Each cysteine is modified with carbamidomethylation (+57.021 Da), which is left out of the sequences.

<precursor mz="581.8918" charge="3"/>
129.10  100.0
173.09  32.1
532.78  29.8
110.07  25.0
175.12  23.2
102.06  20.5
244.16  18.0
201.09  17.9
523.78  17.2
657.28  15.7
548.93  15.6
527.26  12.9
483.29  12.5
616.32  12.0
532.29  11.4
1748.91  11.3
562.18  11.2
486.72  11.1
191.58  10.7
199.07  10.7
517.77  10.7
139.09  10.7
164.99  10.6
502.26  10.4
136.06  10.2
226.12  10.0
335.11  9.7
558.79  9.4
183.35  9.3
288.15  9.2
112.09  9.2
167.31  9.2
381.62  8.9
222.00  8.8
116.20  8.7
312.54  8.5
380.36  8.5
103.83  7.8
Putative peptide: no reliable match
Precursor neutral mass: 1742.654 Da

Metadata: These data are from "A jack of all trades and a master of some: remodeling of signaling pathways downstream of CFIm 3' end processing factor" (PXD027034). Source species: Homo sapiens. Experimental condition: material: cultured cells (cell line). Tandem mass spectra were obtained on Q Exactive HF.